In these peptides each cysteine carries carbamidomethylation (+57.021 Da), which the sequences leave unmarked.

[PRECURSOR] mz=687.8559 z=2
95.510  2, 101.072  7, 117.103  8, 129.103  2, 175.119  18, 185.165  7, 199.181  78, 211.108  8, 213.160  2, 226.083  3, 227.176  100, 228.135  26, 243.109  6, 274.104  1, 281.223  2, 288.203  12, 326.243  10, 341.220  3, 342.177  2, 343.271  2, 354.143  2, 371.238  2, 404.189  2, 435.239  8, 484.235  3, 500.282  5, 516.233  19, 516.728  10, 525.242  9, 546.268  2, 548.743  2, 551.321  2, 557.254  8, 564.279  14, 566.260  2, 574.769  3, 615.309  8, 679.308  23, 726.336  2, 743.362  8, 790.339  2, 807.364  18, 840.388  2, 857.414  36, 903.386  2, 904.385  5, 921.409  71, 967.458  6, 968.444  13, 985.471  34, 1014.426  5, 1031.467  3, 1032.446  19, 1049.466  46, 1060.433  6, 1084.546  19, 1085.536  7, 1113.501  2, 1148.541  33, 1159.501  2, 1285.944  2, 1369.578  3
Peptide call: LLVQNQDEM[Oxidation]IR 99%
PTMs: oxidation on M9
Chemical formula: C57H99N17O20S
Monoisotopic mass: 1373.6973 Da
Mass error: -0.0 ppm
Intensity explained: 84%
From protein: ADP/ATP translocase (SMACR_08176, A0A8S8ZKH8)
Protein positions: 39-49
Neutral mass: 1373.697 Da
Residues whose order the peaks leave open: none
Fragment annotation:
- immonium Q, 101.072
- y1, 175.119
- internal-LV-CO, 185.165
- a2, 199.181
- internal-LV, 213.160
- b2, 227.176
- internal-VQ, 228.135
- internal-QN, 243.109
- y2, 288.203
- b3, 326.243
- internal-LVQ, 341.220
- internal-VQN, 342.177
- y3-CH4SO, 371.238
- y6^2, 404.189
- y3, 435.239
- y4-CH4SO, 500.282
- y8-H2O^2, 516.233
- y8-NH3^2, 516.728
- y8^2, 525.242
- y4-H2O, 546.268
- b5-NH3, 551.321
- y4, 564.279
- y9-NH3^2, 566.260
- y9^2, 574.769
- y5-CH4SO, 615.309
- y5, 679.308
- y6-NH3, 790.339
- y6, 807.364
- y7-CH4SO, 857.414
- y7-NH3, 904.385
- y7, 921.409
- y8-CH4SO, 985.471
- y8-H2O, 1031.467
- y8-NH3, 1032.446
- y8, 1049.466
- y9, 1148.541

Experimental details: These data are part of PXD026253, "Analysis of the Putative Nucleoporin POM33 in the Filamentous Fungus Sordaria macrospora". The sample originates from Sordaria macrospora. Conditions of this sample: material: mycelium; medium: biomalt maize medium (BMM), liquid; time: 3 days growth; extract: anti-TagRFP-T pulldown, in-gel tryptic digest. Protease for the digest: trypsin. Instrument used: Q Exactive HF. Note that fragments of known charge are reported as if singly charged.